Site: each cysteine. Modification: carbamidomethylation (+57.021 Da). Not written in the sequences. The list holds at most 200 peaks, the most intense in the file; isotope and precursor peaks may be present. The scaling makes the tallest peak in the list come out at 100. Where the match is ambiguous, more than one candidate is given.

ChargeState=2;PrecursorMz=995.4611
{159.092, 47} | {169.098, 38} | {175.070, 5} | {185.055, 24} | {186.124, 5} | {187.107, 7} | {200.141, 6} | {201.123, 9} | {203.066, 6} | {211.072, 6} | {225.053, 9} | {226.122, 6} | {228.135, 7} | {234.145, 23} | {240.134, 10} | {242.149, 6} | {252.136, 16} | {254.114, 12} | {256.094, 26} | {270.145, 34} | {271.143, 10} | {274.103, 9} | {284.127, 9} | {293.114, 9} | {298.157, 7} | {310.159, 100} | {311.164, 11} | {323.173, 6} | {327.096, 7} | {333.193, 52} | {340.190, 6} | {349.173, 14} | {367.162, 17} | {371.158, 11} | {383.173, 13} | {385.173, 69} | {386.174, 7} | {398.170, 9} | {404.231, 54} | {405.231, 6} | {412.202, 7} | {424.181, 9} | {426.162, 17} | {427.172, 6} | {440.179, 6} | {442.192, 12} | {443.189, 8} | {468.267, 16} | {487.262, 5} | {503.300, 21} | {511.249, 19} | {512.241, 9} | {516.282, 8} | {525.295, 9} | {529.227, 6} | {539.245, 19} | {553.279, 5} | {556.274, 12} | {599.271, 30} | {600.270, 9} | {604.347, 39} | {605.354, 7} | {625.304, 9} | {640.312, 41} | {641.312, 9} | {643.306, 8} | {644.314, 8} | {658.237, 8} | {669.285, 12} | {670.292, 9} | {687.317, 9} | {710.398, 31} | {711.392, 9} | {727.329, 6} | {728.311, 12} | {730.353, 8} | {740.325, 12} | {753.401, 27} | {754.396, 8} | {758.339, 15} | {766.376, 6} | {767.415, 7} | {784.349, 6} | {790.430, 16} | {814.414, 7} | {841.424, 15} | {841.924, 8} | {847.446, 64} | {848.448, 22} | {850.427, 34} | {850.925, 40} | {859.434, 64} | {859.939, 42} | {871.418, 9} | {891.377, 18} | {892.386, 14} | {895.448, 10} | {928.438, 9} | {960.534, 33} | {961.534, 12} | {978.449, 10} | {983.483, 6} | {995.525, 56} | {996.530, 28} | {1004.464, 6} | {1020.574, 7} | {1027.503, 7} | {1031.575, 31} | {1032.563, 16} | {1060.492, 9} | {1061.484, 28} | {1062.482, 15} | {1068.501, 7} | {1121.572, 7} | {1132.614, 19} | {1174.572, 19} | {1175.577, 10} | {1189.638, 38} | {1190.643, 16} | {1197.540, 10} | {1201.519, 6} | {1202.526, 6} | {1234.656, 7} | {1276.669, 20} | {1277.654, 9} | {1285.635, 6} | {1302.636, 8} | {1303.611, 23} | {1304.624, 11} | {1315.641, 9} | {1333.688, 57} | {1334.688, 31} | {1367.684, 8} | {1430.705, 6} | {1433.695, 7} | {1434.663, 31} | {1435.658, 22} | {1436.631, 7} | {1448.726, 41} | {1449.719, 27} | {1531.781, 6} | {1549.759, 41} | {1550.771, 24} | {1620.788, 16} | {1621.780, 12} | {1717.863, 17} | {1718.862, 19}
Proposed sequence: GDVGNIMELGIYESYN(+0.98)SK (very likely, 90%)
Calculated mass: 1988.9037 Da | Precursor mass error: +2.0 ppm | Intensity explained: 15% | Cleavages seen: 12 of 17 | Precursor neutral mass: 1988.908 Da | Order taken from the database: G1-N5, S17-K18
Assignments: 234.145 y2+ | 349.173 y3+ | 512.241 y4+ | 599.271 y5+ | 728.311 y6+ | 891.377 y7+ | 1004.464 y8+ | 1061.484 y9+ | 1174.572 y10+ | 1303.611 y11+ | 1434.663 y12+ | 443.189 b5+ | 556.274 b6+ | 687.317 b7+ | 643.306 y11-H2O++ | 254.114 b3-H2O+ | 426.162 b5-NH3+ | 539.245 b6-NH3+ | 600.270 y5+ iso1 | 892.386 y7+ iso1 | 1062.482 y9+ iso1 | 1175.577 y10+ iso1 | 1304.624 y11+ iso1 | 1435.658 y12+ iso1

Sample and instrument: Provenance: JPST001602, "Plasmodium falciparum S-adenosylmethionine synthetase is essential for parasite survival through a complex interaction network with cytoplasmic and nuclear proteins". The sample: organism: Plasmodium falciparum; strain: NF54; extract: streptavidin pull-down of biotinylated proteins; method: nanoLC-MS/MS Orbitrap Exploris 480 DDA positive mode. The digest was prepared with trypsin. Note that fragmentation was by HCD.